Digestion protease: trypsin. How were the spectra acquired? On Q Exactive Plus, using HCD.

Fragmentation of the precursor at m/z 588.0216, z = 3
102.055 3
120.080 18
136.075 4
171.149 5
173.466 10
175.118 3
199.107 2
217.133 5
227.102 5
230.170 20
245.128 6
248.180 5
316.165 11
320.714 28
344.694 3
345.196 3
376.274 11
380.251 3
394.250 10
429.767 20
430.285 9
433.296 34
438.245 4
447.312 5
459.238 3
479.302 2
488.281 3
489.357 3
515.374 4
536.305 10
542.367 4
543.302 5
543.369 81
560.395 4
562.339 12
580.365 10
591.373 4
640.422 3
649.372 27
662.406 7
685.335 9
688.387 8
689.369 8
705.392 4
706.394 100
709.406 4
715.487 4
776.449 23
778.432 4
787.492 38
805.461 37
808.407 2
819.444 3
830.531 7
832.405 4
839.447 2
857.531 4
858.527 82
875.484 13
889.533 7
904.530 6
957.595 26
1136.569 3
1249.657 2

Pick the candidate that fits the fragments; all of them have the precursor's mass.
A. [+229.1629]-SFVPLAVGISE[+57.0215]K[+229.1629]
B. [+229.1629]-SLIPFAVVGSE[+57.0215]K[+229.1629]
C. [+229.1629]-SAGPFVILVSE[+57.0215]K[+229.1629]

Answer: B

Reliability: good
What each peak is: {"y1": 376.274, "y2": 562.339, "y3": 649.372, "y4": 706.394, "y5": 805.461, "y6": 904.530, "y7 2+": 488.281, "b2": 430.285, "b3": 543.369, "b4": 640.422, "b5": 787.492, "b6": 858.527, "b7": 957.595, "y4-H2O": 688.387, "y4-NH3": 689.369, "y4-H2O 2+": 344.694, "a3": 515.374, "a6": 830.531, "internal PF-CO": 217.133, "internal PF": 245.128, "internal PFA": 316.165, "F immonium": 120.080, "whole tag": 230.170}